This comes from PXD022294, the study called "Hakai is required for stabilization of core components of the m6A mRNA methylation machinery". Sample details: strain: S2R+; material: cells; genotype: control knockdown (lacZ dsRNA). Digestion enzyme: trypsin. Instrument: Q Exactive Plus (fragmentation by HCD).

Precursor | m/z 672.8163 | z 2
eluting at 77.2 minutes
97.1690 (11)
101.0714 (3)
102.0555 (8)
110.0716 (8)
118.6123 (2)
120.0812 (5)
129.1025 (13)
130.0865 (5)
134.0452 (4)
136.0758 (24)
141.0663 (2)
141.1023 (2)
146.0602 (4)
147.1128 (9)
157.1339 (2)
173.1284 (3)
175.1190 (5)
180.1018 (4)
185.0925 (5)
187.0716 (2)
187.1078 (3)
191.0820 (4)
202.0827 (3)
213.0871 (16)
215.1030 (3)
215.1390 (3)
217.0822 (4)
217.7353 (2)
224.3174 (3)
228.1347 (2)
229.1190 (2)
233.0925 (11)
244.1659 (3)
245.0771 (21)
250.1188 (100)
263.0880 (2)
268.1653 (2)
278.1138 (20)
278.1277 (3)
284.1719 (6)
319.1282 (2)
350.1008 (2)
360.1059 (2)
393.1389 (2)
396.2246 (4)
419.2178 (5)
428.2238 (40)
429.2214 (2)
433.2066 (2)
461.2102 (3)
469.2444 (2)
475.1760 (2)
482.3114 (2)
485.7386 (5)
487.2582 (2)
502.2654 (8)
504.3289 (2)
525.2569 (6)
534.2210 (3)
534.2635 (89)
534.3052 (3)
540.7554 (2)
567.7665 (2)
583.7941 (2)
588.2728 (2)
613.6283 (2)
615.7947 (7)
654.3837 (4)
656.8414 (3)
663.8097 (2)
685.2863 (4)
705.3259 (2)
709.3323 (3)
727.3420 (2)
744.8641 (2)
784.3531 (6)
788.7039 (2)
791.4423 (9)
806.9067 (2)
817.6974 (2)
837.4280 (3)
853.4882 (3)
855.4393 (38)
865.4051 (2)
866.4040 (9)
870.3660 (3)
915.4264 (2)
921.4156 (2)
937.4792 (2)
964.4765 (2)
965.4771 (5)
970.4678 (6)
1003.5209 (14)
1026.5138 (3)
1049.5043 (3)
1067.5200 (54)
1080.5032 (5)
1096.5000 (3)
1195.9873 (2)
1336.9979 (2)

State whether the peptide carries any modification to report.
Yes, as follows: oxidation on M6.

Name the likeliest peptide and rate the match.
NYPDPM[+15.9949]EVVHK (secure, 99%)

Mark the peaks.
102.0555 is immonium E; 110.0716 is immonium H; 129.1025 is y1-18; 130.0865 is y1-17; 136.0758 is immonium Y; 147.1128 is y1; 185.0925 is PD-28 internal; 213.0871 is PD internal; 229.1190 is EV internal; 250.1188 is a2; 278.1138 is b2; 284.1719 is y2; 396.2246 is y7-64^2; 419.2178 is y7-18^2; 428.2238 is y7^2; 482.3114 is y4; 485.7386 is y8^2; 502.2654 is y9-64^2; 525.2569 is y9-18^2; 534.2635 is y9^2; 583.7941 is y10-64^2; 615.7947 is y10^2; 663.8097 is parent-18^2; 685.2863 is PDPM[+15.9949]EV internal; 709.3323 is PM[+15.9949]EVVH internal; 791.4423 is y7-64; 837.4280 is y7-18; 855.4393 is y7; 970.4678 is y8; 1003.5209 is y9-64; 1049.5043 is y9-18; 1067.5200 is y9

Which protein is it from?
Isoleucine--tRNA ligase, cytoplasmic (IleRS, Q8MSW0), residues 617 to 627.

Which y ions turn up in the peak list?
y1, y2, y4, y7, y8, y9 and y10.